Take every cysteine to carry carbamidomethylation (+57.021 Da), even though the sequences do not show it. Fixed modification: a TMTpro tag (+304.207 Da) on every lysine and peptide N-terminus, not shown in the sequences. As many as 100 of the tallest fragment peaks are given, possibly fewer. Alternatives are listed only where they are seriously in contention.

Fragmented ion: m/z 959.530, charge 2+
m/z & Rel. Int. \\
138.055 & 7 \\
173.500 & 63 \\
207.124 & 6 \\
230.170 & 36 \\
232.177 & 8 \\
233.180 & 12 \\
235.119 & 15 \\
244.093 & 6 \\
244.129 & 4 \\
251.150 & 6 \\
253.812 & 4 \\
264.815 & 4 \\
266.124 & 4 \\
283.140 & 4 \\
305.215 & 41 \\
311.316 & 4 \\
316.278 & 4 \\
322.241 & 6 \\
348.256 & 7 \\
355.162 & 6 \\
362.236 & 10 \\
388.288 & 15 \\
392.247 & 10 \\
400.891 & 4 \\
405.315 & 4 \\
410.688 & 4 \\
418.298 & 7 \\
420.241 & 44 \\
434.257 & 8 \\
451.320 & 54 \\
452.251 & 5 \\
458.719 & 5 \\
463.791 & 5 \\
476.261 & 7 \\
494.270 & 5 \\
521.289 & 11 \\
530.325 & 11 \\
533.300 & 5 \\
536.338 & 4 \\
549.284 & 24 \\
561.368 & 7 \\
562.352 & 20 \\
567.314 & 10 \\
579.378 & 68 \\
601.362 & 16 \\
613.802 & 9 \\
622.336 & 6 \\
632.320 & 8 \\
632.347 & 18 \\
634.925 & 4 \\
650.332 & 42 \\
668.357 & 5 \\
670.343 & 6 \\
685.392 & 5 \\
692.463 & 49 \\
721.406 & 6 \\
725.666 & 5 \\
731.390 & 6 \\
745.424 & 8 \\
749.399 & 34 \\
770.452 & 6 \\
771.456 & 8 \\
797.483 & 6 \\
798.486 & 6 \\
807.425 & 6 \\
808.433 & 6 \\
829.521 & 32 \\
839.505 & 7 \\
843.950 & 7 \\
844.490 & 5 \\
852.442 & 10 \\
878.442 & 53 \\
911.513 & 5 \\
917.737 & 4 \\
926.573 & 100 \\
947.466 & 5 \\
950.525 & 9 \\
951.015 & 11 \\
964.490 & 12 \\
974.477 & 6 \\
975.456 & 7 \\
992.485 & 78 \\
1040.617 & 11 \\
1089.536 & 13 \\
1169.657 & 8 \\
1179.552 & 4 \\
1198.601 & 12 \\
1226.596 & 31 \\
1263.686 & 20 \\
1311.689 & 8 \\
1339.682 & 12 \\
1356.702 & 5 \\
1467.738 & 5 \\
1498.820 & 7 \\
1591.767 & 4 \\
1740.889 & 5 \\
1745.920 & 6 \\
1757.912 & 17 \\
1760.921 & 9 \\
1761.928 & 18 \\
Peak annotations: 451.320 (y1), 579.378 (y2), 692.463 (y3), 829.521 (y4), 926.573 (y5), 463.791 (y5(2+)), 1040.617 (y6), 1169.657 (y7), 685.392 (y9(2+)), 1498.820 (y10), 420.241 (b1), 549.284 (b2), 650.332 (b3), 749.399 (b4), 878.442 (b5), 992.485 (b6), 1089.536 (b7), 1226.596 (b8), 613.802 (b8(2+)), 1339.682 (b9), 670.343 (b9(2+)), 1467.738 (b10), 561.368 (y2-H2O), 562.352 (y2-NH3), 632.320 (b3-H2O), 731.390 (b4-H2O), 974.477 (b6-H2O), 975.456 (b6-NH3), 392.247 (a1), 521.289 (a2), 622.336 (a3), 721.406 (a4), 964.490 (a6), 1198.601 (a8), 1311.689 (a9), 950.525 (p-H2O(2+)), 951.015 (p-NH3(2+)), 207.124 (internal PH-CO), 235.119 (internal PH), 244.093 (internal EN), 251.150 (internal HL), 476.261 (internal PHLQ), 305.215 (whole tag)
Proposed sequence: DETVENPHLQK (99%)
Mods: only the fixed ones
Theoretical neutral mass: 1917.0453 Da
Backbone bonds with an ion: 10 of 10
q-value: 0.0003
Source protein: Protein SCAI (Scai, A0A8I6GB80)

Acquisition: The sample was obtained from Rattus norvegicus. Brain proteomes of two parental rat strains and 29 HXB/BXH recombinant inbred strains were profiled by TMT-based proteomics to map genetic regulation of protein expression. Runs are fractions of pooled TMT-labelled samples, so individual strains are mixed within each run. The sample: material: whole brain. Peptides were produced with trypsin as the protease. Instrument: Orbitrap Fusion; fragmentation: HCD.